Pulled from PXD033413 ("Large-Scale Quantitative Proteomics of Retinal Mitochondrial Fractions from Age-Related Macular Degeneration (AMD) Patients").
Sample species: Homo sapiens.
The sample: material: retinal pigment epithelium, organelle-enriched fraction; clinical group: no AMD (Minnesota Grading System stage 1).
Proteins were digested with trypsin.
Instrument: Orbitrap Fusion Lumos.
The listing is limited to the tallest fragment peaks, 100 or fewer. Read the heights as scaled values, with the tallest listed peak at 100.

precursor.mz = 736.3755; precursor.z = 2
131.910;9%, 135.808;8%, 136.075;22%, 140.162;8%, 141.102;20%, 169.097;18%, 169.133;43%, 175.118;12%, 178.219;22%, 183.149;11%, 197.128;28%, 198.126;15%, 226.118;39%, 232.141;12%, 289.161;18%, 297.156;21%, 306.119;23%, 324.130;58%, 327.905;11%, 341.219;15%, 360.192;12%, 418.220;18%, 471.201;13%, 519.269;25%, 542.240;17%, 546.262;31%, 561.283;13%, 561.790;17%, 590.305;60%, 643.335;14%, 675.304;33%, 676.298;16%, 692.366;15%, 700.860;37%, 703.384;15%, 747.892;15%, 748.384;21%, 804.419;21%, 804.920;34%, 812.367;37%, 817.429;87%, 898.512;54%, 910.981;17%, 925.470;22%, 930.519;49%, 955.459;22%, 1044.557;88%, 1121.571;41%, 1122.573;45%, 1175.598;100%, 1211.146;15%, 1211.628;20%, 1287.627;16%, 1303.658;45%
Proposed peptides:
1) APQMNINIATWGR 99%
PTMs: none; Chemical formula: C64H102N20O18S; Calculated mass: 1470.7402 Da; Precursor mass error: -2.5 ppm; Matched intensity: 48%; Cleavages seen: 12 of 12; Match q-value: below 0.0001; Source protein: Serine/threonine-protein kinase N2 (PKN2, Q16513); Precursor neutral mass: 1470.736 Da
Matched peaks:
m/z 141.102: a_2+
m/z 169.097: b_2+
m/z 175.118: y_1+
m/z 198.126: internal PQ-CO
m/z 226.118: internal PQ
m/z 232.141: y_2+
m/z 297.156: b_3+
m/z 341.219: internal INI
m/z 418.220: y_3+
m/z 471.201: internal PQMN
m/z 519.269: y_4+
m/z 542.240: b_5+
m/z 590.305: y_5+
m/z 643.335: y_11-H2O++
m/z 700.860: y_12++
m/z 703.384: y_6+
m/z 817.429: y_7+
m/z 930.519: y_8+
m/z 1044.557: y_9+
m/z 1175.598: y_10+
m/z 1303.658: y_11+